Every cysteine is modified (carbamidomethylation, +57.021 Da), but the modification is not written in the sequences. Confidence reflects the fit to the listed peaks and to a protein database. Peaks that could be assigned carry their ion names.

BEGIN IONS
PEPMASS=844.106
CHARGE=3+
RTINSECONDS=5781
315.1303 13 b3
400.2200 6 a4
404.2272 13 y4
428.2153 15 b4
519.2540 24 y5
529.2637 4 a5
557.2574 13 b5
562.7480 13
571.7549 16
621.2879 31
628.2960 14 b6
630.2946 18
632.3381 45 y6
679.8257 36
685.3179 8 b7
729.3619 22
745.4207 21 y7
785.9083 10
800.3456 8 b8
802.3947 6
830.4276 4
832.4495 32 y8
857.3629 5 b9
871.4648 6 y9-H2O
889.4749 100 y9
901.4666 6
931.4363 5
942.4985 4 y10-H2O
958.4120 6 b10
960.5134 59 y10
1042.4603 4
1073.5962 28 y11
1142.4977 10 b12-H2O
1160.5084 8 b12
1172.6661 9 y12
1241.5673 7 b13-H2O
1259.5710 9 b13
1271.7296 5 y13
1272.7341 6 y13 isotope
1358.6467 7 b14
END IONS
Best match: AQDIEAGDGTTTVVVLAGSLLDAASR, 0.50; AQDIEAGDGTTTVVVIAGSLLDAASR, 0.50
Neutral mass: 2529.296 Da

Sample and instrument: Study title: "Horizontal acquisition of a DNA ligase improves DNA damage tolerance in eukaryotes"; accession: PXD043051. The sample derives from Adineta vaga. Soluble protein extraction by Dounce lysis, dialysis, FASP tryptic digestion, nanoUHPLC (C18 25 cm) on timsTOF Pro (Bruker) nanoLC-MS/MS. Digestion was done with trypsin. Note that the instrument was timsTOF Pro.